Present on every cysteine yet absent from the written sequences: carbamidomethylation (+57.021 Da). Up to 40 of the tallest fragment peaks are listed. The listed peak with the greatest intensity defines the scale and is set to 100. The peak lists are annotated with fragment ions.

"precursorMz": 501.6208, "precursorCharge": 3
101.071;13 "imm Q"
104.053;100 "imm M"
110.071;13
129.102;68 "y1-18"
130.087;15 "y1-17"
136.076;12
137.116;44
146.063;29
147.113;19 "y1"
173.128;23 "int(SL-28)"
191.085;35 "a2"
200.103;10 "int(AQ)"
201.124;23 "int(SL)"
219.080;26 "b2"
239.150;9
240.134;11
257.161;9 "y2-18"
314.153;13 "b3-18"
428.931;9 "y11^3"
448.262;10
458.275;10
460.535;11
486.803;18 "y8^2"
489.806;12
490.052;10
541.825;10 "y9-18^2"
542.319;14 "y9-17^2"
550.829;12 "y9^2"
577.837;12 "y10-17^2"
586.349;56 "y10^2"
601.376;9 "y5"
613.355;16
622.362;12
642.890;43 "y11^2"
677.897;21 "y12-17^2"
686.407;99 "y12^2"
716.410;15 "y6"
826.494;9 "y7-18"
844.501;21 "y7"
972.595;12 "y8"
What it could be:
1. MSLAQKKDRVAQK	very high
Mods: none
Formula: C63H115N21O19S
Precursor mass error: +0.5 ppm
Bond coverage: 9 of 12
Protein match: Large ribosomal subunit protein uL18 (RPL5, P46777)
Location: 271-283
Taxon: Homo sapiens
Residues the ladder does not order: R9-Q12

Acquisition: Biological source: Homo sapiens. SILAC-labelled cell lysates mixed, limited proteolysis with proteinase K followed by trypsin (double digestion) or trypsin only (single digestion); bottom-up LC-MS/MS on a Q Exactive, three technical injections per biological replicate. Protease used: trypsin. Fragmentation | HCD.